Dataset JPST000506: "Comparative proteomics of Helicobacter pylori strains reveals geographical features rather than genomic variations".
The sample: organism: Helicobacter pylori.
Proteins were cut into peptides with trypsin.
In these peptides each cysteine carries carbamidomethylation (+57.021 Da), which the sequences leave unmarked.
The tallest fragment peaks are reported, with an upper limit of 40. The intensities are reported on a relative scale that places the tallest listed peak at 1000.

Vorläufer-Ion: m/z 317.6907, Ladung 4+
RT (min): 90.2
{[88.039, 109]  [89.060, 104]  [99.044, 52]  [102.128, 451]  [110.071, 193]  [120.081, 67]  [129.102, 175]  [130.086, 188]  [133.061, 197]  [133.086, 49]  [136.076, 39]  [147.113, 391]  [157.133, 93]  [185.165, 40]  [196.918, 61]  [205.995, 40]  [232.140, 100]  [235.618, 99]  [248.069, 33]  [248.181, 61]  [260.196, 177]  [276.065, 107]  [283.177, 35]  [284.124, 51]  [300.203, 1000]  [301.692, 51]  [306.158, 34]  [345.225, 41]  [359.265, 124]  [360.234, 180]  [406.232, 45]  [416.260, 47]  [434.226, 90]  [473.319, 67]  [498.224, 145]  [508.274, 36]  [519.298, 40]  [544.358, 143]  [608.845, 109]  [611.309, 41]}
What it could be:
#1 M[Oxidation]RGHIIAIGRK (confident)
Modifications: oxidation on M1
Molecular formula: C54H98N20O13S
Explained intensity: 33%
Bond coverage: 6 of 10
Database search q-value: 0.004
Ions assigned:
110.071 Imm-H
129.102 y1-H2O
130.086 y1-NH3
147.113 y1
301.692 prec-CH4SO++++
306.158 b5++
360.234 y3
434.226 b4-CH4SO
473.319 y4
498.224 b4
544.358 y5
611.309 b5